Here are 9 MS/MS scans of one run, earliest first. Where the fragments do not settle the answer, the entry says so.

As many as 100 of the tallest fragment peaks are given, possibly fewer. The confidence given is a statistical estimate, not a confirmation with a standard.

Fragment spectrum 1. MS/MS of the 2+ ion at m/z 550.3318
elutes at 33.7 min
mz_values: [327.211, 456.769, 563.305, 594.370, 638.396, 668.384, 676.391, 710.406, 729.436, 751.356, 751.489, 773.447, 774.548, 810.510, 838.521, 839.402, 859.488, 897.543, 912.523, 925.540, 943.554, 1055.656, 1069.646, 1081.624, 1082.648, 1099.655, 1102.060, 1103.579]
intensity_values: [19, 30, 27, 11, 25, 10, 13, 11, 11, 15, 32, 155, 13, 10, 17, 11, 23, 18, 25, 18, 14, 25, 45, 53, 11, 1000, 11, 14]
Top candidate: AVRPLTLSSR - 99%
Formula: C47H86N16O14; Matched intensity: 83%; Order not shown by the fragments: A1-R3
Annotation: 563.305 y5+, 676.391 y6+, 773.447 y7+, 327.211 b3+, 638.396 b6+, 751.489 b7+, 838.521 b8+, 925.540 b9+, 912.523 y8-NH3+, 456.769 y8-NH3++, 810.510 a8+, 897.543 a9+, 1099.655 precursor+

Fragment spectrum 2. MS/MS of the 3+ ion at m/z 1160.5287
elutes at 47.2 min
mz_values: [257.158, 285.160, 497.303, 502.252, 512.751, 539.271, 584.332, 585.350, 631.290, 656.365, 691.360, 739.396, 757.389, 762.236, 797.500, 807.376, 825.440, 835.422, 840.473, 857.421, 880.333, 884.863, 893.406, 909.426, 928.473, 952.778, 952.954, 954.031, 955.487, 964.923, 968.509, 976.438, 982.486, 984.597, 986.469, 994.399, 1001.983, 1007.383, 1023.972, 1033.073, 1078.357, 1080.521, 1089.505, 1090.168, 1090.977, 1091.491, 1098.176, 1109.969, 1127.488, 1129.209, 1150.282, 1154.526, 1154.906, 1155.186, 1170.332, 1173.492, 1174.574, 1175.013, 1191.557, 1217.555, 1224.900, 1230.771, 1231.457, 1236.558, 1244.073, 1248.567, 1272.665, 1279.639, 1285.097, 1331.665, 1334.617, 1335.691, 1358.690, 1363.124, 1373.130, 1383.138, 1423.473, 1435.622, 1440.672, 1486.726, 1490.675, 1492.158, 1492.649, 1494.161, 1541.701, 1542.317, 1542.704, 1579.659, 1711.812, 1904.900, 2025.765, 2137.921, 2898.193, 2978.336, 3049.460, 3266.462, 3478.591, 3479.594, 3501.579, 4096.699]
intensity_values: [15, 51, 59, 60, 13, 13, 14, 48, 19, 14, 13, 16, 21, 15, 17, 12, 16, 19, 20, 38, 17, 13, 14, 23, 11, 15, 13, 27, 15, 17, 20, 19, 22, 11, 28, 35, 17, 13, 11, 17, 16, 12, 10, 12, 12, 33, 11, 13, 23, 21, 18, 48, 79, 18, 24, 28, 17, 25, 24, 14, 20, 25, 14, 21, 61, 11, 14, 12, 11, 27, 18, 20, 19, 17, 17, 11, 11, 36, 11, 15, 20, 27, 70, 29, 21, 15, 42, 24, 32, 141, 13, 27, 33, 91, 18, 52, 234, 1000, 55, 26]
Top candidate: NVALVSGDTEN(deam)AKGQGEQGSTGGTNISSTSEPKEE - 30% or NVALVSGDTENAKGQGEQGSTGGTN(deam)ISSTSEPKEE - 25% or NVALVSGDTENAKGQGEQ(deam)GSTGGTNISSTSEPKEE - 10% or NVALVSGDTENAKGQ(deam)GEQGSTGGTNISSTSEPKEE - 10%
These differ only in where the modification sits.
Annotation, taking the likeliest candidate: 502.252 y4+, 631.290 y5+, 1154.526 y23++, 1492.158 y30++, 1541.701 y31++, 3266.462 y33+, 285.160 b3+, 497.303 b5+, 584.332 b6+, 857.421 b9+, 986.469 b10+, 1244.073 b26++, 2978.336 b31+, 1089.505 y10-NH3+, 1373.130 b29-NH3++, 257.158 a3+, 3479.594 precursor+, 1492.649 y30++ iso1

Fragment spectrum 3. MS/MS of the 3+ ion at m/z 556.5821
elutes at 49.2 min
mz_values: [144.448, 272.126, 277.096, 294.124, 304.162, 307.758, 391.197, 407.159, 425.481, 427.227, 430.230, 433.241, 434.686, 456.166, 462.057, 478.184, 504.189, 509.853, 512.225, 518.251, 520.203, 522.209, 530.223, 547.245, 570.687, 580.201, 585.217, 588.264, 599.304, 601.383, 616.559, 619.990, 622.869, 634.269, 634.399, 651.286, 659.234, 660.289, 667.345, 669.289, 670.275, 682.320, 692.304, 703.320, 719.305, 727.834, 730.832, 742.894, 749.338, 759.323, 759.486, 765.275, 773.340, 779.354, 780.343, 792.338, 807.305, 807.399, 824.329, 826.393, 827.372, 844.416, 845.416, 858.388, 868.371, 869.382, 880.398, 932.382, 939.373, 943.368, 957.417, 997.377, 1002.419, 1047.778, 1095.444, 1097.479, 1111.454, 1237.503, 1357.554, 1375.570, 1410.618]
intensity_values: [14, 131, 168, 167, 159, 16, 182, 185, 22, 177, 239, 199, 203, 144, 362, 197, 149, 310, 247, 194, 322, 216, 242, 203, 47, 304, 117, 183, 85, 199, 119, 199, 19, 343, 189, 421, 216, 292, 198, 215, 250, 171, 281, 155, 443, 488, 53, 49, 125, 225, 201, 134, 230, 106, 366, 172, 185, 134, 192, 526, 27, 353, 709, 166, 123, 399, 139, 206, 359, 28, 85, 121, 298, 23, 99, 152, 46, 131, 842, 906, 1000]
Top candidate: NVTELNEPLSNEER with an aluminium ion in place of three protons (+23.958 Da); the site is not settled - 40%
Annotation: 304.162 y2+, 547.245 y4+, 634.269 y5+, 844.416 y7+, 1111.454 y9+, 727.834 y12++, 824.329 b7+, 530.223 y4-NH3+, 826.393 y7-H2O+, 719.305 y12-NH3++, 807.305 b7-NH3+

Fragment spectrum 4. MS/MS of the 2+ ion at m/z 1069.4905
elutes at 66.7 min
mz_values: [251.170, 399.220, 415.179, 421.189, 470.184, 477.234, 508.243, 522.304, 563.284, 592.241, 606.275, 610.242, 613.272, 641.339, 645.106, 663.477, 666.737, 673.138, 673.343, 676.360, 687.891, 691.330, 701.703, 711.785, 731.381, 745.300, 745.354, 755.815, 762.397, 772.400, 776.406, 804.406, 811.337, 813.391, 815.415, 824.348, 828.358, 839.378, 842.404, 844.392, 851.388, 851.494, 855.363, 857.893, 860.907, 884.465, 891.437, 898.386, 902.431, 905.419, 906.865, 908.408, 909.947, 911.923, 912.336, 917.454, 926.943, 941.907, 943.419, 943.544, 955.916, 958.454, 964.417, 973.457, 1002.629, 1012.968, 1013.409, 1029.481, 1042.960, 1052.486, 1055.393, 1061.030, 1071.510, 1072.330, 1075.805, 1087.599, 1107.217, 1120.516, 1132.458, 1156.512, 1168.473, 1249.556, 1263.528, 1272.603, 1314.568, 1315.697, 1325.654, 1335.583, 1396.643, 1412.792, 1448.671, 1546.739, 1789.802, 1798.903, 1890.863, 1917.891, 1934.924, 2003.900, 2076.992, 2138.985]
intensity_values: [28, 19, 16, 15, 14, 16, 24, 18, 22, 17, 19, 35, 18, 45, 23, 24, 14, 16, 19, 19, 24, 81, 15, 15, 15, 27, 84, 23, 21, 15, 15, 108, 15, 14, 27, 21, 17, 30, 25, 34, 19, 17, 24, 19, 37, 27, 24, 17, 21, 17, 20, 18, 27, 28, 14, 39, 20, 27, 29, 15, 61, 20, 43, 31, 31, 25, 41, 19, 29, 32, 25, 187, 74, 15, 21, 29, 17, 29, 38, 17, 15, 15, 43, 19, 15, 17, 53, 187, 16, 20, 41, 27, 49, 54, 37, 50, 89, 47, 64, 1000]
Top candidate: not identified

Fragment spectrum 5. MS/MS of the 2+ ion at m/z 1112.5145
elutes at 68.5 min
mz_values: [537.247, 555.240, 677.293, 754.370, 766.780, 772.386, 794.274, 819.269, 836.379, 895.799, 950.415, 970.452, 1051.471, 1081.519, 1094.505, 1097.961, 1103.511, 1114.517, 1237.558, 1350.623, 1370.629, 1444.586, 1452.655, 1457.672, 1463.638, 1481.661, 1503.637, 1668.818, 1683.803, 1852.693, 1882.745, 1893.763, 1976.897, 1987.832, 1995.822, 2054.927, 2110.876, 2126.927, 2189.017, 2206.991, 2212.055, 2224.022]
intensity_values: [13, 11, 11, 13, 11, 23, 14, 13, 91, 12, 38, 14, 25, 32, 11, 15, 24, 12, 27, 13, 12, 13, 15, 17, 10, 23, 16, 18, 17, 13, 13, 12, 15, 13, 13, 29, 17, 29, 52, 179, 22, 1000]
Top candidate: QLNSESLSQWTNPSTM(ox)AN(deam)AK - 70% or QLNSESLSQWTNP(ox)STMAN(deam)AK - 10%
These differ only in where the modification sits.
Annotation, taking the likeliest candidate: 836.379 y8+, 950.415 y9+, 1051.471 y10+, 1237.558 y11+, 1452.655 y13+, 772.386 b7+, 555.240 b5-NH3+, 754.370 b7-H2O+, 970.452 b9-NH3+, 1370.629 b12-H2O+, 1103.511 precursor-H2O++, 2224.022 precursor+

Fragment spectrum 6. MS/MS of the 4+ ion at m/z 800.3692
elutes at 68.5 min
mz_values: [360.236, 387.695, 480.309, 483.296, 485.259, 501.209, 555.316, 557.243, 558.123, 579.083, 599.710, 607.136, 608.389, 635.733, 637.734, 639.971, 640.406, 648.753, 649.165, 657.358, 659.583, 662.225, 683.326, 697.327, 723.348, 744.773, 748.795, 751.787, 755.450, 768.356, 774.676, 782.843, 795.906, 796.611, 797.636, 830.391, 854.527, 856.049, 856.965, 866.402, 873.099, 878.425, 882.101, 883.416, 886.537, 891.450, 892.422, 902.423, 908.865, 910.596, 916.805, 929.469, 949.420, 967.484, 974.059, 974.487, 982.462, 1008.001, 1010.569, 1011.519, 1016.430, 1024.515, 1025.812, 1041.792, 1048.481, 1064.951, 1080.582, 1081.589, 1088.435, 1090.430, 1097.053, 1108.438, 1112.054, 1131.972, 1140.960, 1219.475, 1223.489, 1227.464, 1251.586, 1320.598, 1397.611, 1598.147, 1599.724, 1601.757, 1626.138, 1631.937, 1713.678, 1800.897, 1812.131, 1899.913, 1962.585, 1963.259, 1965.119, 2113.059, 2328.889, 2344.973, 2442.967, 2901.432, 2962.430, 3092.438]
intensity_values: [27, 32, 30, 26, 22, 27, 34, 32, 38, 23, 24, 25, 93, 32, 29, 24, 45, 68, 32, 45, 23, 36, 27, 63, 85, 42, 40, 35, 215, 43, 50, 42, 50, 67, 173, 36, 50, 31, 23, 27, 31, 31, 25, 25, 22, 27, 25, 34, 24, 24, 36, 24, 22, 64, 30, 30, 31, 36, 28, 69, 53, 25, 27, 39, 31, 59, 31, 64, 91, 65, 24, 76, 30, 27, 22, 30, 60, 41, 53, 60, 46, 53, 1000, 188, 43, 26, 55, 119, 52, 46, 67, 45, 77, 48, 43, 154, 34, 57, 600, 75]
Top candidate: RPIIQFVESGDDKNSNYFSM(diox)DSM(ox)EGKR - 40%
Annotation: 360.236 y3+, 723.348 y6+, 501.209 y8++, 1088.435 y9+, 1713.678 y14+, 1064.951 y18++, 1108.438 y19++, 2344.973 y20+, 608.389 b5+, 755.450 b6+, 854.527 b7+, 1800.897 b16+, 982.462 b17++, 555.316 b10-H2O++, 892.422 b16-NH3++, 1599.724 precursor++

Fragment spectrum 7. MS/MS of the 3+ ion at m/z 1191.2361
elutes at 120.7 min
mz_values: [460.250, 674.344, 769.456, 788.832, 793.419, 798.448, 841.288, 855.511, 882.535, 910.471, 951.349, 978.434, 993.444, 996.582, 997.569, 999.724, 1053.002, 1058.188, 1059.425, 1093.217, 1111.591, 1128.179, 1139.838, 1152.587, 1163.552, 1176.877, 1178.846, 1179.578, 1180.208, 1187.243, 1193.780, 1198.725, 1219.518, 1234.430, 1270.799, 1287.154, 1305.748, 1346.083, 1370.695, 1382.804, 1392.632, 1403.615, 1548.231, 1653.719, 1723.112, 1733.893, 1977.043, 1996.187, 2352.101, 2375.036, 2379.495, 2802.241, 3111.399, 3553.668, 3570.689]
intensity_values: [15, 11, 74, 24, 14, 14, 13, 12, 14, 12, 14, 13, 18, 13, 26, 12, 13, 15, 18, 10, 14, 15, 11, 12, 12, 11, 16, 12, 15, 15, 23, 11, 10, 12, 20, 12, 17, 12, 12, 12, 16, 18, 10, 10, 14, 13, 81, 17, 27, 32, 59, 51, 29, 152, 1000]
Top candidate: ASTVM(ox)YHPEGESSTTPFFSTNSSLNLPVLEVGR at M+1 - 55%
Annotation: 460.250 y4+, 769.456 y7+, 882.535 y8+, 996.582 y9+, 793.419 y15++, 1977.043 y18+, 993.444 b18++, 2375.036 b22+, 2802.241 b26+, 788.832 b15-H2O++, 1392.632 b26-H2O++, 3570.689 precursor+

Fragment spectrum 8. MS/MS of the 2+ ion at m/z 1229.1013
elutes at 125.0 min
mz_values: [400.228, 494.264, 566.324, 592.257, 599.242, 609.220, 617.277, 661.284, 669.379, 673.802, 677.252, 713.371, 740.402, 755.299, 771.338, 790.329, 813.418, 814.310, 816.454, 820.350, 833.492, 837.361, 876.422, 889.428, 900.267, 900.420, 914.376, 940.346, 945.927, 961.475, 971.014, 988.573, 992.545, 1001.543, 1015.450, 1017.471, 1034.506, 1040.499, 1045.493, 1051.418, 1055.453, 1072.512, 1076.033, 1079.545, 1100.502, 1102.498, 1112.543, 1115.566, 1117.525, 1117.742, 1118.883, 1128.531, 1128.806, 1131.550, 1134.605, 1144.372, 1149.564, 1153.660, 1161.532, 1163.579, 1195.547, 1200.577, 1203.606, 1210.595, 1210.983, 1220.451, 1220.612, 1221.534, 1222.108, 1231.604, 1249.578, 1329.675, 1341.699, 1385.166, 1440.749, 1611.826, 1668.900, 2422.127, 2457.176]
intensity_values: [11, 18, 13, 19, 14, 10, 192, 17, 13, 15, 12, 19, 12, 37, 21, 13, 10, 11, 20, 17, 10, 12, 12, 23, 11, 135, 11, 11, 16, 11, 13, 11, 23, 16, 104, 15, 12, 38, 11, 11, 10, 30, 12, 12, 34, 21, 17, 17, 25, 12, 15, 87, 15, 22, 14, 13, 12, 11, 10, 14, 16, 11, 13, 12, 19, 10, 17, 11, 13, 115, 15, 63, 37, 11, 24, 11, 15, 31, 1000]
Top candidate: LNNN(deam)GFEDIVIVIDPSVPEDEK - 65% or LN(deam)NNGFEDIVIVIDPSVPEDEK - 10% or LNN(deam)NGFEDIVIVIDPSVPEDEK - 10%
These differ only in where the modification sits.
Annotation, taking the likeliest candidate: 617.277 y5+, 900.420 y8+, 1015.450 y9+, 1128.531 y10+, 661.284 b6+, 790.329 b7+, 1117.525 b10+, 1329.675 b12+, 1210.595 y11-NH3+, 1163.579 y21-H2O++, 1100.502 b10-NH3+, 1220.612 precursor-NH3++, 2457.176 precursor+

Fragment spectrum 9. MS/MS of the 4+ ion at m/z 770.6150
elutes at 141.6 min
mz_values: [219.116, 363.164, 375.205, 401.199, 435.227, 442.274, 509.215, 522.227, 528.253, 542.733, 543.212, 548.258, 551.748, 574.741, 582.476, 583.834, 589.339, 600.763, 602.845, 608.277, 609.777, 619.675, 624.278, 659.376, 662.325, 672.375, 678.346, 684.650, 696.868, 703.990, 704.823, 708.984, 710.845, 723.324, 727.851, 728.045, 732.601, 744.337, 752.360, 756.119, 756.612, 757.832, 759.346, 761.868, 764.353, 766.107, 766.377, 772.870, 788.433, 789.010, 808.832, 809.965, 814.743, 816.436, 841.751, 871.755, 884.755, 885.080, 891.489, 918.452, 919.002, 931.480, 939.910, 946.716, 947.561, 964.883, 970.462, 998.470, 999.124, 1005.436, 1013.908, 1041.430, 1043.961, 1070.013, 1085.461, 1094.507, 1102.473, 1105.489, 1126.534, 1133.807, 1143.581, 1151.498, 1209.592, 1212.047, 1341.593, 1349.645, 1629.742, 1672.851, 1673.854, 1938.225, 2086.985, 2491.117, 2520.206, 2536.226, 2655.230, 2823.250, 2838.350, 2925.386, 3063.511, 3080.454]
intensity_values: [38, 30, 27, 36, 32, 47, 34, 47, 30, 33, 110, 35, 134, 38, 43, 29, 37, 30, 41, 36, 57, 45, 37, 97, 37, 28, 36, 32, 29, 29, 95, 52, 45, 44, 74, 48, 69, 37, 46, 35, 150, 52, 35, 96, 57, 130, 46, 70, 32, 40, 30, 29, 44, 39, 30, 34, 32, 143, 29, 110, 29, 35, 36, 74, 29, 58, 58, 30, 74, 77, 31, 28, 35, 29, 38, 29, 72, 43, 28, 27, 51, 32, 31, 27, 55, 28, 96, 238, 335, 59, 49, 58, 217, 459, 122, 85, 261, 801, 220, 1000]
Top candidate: no reliable match

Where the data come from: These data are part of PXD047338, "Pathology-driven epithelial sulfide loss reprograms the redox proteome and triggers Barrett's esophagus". The biological source of the sample is Homo sapiens. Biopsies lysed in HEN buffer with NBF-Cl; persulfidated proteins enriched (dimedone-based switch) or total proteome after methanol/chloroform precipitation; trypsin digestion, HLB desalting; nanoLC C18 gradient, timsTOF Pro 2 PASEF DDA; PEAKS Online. Sample details: material: esophageal biopsy. Digestion: trypsin. The data come from timsTOF Pro 2.